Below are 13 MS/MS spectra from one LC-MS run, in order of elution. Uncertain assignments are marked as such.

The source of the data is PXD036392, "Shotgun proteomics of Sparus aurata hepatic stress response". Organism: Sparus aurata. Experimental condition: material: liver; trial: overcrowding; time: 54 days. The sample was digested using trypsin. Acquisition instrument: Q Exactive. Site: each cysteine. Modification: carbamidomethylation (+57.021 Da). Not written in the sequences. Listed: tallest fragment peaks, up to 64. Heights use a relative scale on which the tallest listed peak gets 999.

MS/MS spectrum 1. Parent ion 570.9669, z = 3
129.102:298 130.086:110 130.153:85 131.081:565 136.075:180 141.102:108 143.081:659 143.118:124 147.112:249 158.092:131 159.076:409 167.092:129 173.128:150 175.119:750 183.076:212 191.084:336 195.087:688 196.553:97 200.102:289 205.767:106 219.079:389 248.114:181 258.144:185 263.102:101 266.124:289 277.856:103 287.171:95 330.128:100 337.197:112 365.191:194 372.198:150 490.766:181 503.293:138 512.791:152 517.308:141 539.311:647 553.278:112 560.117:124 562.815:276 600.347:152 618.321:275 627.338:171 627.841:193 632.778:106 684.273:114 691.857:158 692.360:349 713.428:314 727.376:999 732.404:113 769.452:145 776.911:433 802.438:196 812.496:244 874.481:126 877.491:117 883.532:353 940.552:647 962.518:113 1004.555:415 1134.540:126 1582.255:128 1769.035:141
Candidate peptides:
1) SAVAEETHSLAVNARR 0.90
Formula: C70H119N25O25 | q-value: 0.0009 | Neutral mass: 1709.879 Da | Residues whose order the peaks leave open: S1-A2, T7-R15
Peak assignments:
727.376: y13++
175.119: y1
131.081: a2
776.911: y14++
159.076: b2
562.815: y10++
627.841: y11++ iso1
258.144: b3
627.338: y11++
691.857: y12++
158.092: y1-NH3
330.128: AEE internal

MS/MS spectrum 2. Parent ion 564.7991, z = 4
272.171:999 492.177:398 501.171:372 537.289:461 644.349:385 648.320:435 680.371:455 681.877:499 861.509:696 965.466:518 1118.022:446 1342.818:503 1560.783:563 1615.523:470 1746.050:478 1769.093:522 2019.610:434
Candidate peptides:
1) VDGHGESLVALTESPVKPHQR 0.60
2) something unlisted 0.40
Neutral mass: 2255.167 Da
Peak assignments:
861.509: y7
965.466: b10
681.877: y12++
537.289: y4

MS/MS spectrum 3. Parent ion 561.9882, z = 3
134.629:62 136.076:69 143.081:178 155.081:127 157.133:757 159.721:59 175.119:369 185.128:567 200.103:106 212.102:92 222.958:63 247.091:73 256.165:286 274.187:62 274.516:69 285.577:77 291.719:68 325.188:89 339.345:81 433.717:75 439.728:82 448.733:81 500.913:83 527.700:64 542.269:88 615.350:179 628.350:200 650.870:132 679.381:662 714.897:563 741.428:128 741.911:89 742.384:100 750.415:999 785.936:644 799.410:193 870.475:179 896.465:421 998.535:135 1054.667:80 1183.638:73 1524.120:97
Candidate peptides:
1) LAAAGATIQELNTVRR 0.90
Formula: C71H126N24O23 | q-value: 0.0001 | Neutral mass: 1682.943 Da | Residues whose order the peaks leave open: T7-R15
Peak assignments:
750.415: y14++
157.133: a2
679.381: y12++
785.936: y15++
185.128: b2
714.897: y13++
175.119: y1
256.165: b3
628.350: y5-NH3
615.350: y10++
870.475: y7-NH3
143.081: AA internal
998.535: y8-NH3
650.870: y11++
741.428: y6-NH3
200.103: AAG internal
741.911: y14-NH3++

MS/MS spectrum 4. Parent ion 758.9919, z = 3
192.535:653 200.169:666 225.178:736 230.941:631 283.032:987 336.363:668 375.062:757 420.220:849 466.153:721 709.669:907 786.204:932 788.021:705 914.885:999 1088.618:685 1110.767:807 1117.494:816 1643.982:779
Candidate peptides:
1) FTTPM[+15.9949]GQTYDCCFSFAGLR 0.60
2) something unlisted 0.40
Neutral mass: 2273.954 Da
Peak assignments:
914.885: y15++
1117.494: y9

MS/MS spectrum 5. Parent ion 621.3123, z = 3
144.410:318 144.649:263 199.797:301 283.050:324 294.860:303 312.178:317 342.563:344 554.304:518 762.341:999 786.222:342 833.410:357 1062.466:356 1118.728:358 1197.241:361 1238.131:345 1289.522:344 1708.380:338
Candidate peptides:
1) RDYPTEVSNFVLEHR 0.90
Formula: C82H124N24O26 | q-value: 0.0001 | Neutral mass: 1860.915 Da | Residues whose order the peaks leave open: R1-E6, V7-N9, F10-V11, L12-E13, H14-R15
Peak assignments:
762.341: b6
554.304: y4
1062.466: b9
312.178: y2

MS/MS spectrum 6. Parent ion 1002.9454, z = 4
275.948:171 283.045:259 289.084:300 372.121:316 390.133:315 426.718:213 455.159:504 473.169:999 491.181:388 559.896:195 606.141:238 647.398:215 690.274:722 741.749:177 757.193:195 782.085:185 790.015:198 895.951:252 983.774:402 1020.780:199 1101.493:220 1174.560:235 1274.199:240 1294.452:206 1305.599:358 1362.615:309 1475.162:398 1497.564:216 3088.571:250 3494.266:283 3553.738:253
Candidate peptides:
1) [+42.0106]-MDTTQAQLEPEDEMSSQQEVSRDFNTHGHSGALYK 0.60
2) something unlisted 0.40
Neutral mass: 4007.752 Da
Peak assignments:
473.169: b4-H2O
690.274: b6
983.774: y26+++
1475.162: y26++
491.181: b4
372.121: b3-H2O
390.133: b3
289.084: b2
1174.560: y21++

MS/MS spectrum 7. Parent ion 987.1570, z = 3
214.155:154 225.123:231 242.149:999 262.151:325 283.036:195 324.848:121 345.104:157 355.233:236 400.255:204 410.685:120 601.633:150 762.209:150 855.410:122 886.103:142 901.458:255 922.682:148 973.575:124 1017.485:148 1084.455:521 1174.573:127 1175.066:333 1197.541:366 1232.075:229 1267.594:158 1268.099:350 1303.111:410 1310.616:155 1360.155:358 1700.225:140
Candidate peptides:
1) IQIAADSGGLMERPCSLTGTPESIEQAK 0.90
Formula: C123H207N35O45S2 | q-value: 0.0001 | Neutral mass: 2958.449 Da | Residues whose order the peaks leave open: I1-Q2, D6-L10, M11-T20, P21-K28
Peak assignments:
242.149: b2
1303.111: y25++
1268.099: y24++ iso1
901.458: y8
355.233: b3
225.123: b2-NH3
1232.075: y23++
1267.594: y24++
214.155: a2
1017.485: y18++

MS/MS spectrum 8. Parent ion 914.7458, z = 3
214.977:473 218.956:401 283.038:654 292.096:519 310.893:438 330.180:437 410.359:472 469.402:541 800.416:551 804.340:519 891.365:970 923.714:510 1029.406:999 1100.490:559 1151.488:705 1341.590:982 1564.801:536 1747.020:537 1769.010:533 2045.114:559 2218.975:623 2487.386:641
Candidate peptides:
1) KCDEMGGIPYHINVVNYMNECAK 0.60
2) something unlisted 0.40
Neutral mass: 2741.216 Da
Peak assignments:
1029.406: y8
1341.590: y11
891.365: b8
1151.488: b10
2218.975: b19-NH3

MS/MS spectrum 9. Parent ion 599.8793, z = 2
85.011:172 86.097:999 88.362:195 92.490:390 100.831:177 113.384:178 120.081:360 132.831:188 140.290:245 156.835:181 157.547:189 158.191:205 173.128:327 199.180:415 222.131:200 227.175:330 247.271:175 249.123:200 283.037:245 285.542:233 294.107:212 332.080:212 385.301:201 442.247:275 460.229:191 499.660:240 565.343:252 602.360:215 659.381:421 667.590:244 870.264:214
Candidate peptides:
1) IITVIGSGLIGR 0.90
Formula: C54H99N15O15 | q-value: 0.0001 | Neutral mass: 1197.744 Da | Residues whose order the peaks leave open: T3-I5, S7-R12
Peak assignments:
86.097: Imm-L/I
659.381: y7
199.180: a2
227.175: b2
602.360: y6

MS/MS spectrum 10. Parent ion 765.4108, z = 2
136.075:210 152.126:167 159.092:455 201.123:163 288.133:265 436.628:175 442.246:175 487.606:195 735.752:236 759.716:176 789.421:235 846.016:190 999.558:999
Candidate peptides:
1) WTGSVPILQQWSK 0.90
Formula: C72H108N18O19 | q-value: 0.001 | Neutral mass: 1528.807 Da | Residues whose order the peaks leave open: W1-T2, G3-V5, P6-I7, L8-K13
Peak assignments:
999.558: y8
159.092: Imm-W
288.133: b2
789.421: y6

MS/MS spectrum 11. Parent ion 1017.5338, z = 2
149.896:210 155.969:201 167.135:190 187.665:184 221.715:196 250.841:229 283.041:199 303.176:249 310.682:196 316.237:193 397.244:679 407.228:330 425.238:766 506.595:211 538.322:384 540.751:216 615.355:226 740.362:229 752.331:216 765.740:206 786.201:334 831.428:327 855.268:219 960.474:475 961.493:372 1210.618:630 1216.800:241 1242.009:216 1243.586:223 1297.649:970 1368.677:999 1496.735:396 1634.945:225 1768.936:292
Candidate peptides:
1) [-17.0265]-QLSLLQASHLESEQALQR 0.99
Formula: C87H144N26O30 | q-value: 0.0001 | Neutral mass: 2033.053 Da | Residues whose order the peaks leave open: Q1-L4, S12-E13, Q14-L16, Q17-R18
Peak assignments:
1368.677: y12
1297.649: y11
425.238: b4
397.244: a4
1210.618: y10
960.474: y8
1496.735: y13
538.322: b5
961.493: b9
407.228: b4-H2O
831.428: y7
303.176: y2
740.362: y13-NH3++
615.355: y5

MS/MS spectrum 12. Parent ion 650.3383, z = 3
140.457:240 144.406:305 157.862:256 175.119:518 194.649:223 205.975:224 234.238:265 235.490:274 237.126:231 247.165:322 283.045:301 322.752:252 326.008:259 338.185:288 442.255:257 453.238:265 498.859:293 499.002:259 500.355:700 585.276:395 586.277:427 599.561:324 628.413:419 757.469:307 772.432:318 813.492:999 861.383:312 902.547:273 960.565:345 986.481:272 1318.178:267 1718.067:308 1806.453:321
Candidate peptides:
1) AGTFHAFEQFGQQLLVR 0.90
Formula: C90H133N25O24 | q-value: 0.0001 | Neutral mass: 1947.993 Da | Residues whose order the peaks leave open: A1-A6, F7-E8, G11-Q12, L14-V16
Peak assignments:
813.492: y7
500.355: y4
175.119: y1
628.413: y5
585.276: b6
960.565: y8
861.383: b8

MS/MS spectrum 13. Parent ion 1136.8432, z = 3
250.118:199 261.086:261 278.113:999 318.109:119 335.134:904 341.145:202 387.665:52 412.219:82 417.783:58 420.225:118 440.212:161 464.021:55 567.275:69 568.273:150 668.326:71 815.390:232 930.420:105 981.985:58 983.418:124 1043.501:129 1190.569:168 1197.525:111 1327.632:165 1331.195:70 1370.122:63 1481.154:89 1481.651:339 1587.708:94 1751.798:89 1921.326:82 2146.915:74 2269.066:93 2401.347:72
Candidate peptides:
1) NYGIPQDVQWNDIDYMEHFLDFTFDSAK 0.90
Formula: C156H214N36O49S | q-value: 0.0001 | Neutral mass: 3407.508 Da | Residues whose order the peaks leave open: N1-Y2, P5-Q9, W10-Y15, M16-E17, F24-K28
Peak assignments:
278.113: b2
335.134: b3
261.086: b2-NH3
815.390: y7
341.145: PQD internal
250.118: a2
1190.569: y10
1327.632: y11
440.212: PQDV internal
568.273: PQDVQ internal
1043.501: y9
318.109: b3-NH3
1197.525: y19++
930.420: y8
1587.708: y13
1481.154: y24++
668.326: y6
567.275: y5